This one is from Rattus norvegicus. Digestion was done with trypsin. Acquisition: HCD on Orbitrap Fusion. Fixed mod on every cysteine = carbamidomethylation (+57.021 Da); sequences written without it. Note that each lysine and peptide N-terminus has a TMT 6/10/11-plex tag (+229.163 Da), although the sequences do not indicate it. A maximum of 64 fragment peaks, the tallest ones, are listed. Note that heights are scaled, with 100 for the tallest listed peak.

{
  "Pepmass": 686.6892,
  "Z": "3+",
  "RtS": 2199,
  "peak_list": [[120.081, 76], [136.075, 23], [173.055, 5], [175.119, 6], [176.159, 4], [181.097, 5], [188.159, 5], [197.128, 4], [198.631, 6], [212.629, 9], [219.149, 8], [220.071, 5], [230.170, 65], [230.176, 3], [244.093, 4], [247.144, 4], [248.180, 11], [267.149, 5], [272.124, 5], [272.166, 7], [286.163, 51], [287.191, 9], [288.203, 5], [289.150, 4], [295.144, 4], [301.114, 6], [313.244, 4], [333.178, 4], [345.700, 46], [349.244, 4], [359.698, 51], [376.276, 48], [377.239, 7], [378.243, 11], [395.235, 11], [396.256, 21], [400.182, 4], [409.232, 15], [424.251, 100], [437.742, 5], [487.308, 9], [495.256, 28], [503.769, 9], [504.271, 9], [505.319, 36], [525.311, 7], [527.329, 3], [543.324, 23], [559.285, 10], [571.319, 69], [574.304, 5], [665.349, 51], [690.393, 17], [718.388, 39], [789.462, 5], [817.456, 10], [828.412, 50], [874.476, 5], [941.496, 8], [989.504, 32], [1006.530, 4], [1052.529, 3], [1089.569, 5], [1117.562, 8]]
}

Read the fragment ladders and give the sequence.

At charge 3+, a precursor m/z of 686.6892 gives a neutral mass of 2057.046 Da.

The y ions, taken from the C-terminus, build up from water plus a proton (19.018):
y1 376.276: +357.258 = K(+229.16)
y2 505.319: +129.043 = E
y3 665.349: +160.030 = C(+57.02)
y4 828.412: +163.063 = Y
y5 941.496: +113.084 = L/I
Gap from the last y ion to MH+: 1116.56 = unidentified residues

Reading from the N-terminal end, the b series starts at a proton (1.007):
b1 287.191: +286.184 = G with the terminal +229.16
b2 424.251: +137.060 = H
b3 571.319: +147.068 = F
b4 718.388: +147.069 = F
b5 817.456: +99.068 = V
b6 874.476: +57.020 = G
b7 989.504: +115.028 = D
b8 1117.562: +128.058 = Q

This spectrum was matched to GHFFVGDQIYCEK, which has a computed mass of 2057.045 Da. Note that the steps do not separate L from I.

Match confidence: confident, 99%
Matched peaks: 424.251 (b2), 120.081 (immonium F), 571.319 (b3), 230.170 (intact tag), 665.349 (y3), 286.163 (b3^2), 359.698 (b4^2), 828.412 (y4), 376.276 (y1), 718.388 (b4), 505.319 (y2), 989.504 (b7), 495.256 (b7^2), 543.324 (a3), 136.075 (immonium Y), 396.256 (a2), 690.393 (a4), 409.232 (b5^2), 817.456 (b5), 559.285 (b8^2), 487.308 (y2-H2O), 287.191 (b1), 212.629 (b2^2), 1117.562 (b8), 219.149 (internal FV-CO), 941.496 (y5), 301.114 (internal GDQ), 789.462 (a5), 874.476 (b6), 173.055 (internal GD), 437.742 (b6^2), 1089.569 (a8), 267.149 (internal FF-CO), 272.124 (internal VGD), 333.178 (y3^2), 400.182 (internal VGDQ), 244.093 (internal DQ), 295.144 (internal FF), 247.144 (internal FV), 1052.529 (y6-NH3)